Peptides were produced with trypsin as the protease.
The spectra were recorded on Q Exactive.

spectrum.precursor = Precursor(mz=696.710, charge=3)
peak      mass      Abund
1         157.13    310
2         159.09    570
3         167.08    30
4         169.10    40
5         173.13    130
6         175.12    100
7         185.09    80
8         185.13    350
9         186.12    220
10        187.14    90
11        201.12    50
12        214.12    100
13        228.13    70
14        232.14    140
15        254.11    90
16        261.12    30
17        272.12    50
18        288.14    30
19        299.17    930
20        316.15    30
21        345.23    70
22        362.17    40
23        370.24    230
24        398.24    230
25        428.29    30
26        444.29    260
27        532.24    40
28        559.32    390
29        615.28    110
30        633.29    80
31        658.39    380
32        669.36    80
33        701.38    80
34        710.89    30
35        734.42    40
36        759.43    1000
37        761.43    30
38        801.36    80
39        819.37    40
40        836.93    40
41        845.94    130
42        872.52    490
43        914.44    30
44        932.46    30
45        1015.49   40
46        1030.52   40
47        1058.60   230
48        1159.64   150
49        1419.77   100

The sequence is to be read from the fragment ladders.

Precursor (3+) at m/z 696.710: neutral mass 2087.108 Da.

Stepping through the y ions from the C-terminus, beginning from water plus a proton (19.018):
y1 175.12: +156.10 = R
y2 232.14: +57.02 = G
y3 345.23: +113.09 = L/I
y4 444.29: +99.06 = V
y5 559.32: +115.03 = D
y6 658.39: +99.07 = V
y7 759.43: +101.04 = T
y8 872.52: +113.09 = L/I
y9 1058.60: +186.08 = W
y10 1159.64: +101.04 = T
y12 1419.77: +260.13 = possibly L/I + M(+15.99), or P + Y (order not shown)
From the last y ion to the intact peptide (MH+): 668.35 = an open gap

b series, read from the N-terminus, beginning at a proton (1.007):
b2 185.13: +184.12 = possibly A + L/I (order not shown)
b3 299.17: +114.04 = N
b4 398.24: +99.07 = V
b(n) 669.36: +271.12 = possibly D + R (order not shown)
b(n) 1030.52: +361.16 = an open gap

Putting the steps together: <gap 184.12>NV<gap 271.12><gap 260.13>TWLTVDVLGR. This is not a full sequence. Each L may be isoleucine.

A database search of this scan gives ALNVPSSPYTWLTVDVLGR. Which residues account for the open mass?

AL accounts for the 184.12 gap (calc. 184.121).
PSS accounts for the 271.12 gap (calc. 271.117).
PY accounts for the 260.13 gap (calc. 260.116).
The whole peptide comes to 2087.105 Da, against 2087.108 measured.

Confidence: high
Ion assignments: 175.12 y1, 232.14 y2, 345.23 y3, 444.29 y4, 559.32 y5, 658.39 y6, 759.43 y7, 872.52 y8, 1058.60 y9, 1159.64 y10, 1419.77 y12, 845.94 y15^2+, 185.13 b2, 299.17 b3, 398.24 b4, 669.36 b7, 1030.52 b10, 701.38 y12-18^2+, 836.93 y15-18^2+, 157.13 a2, 370.24 a4, 167.08 internal-PS-18, 173.13 internal-TV-28, 185.09 internal-PS, 186.12 internal-NV-28, 201.12 internal-TV, 214.12 internal-NV, 228.13 internal-LN, 254.11 internal-PSS-18, 261.12 internal-PY, 272.12 internal-PSS, 288.14 internal-TW, 316.15 internal-TVD, 362.17 internal-PYT, 532.24 internal-PSSPY, 633.29 internal-PSSPYT, 159.09 imm(W)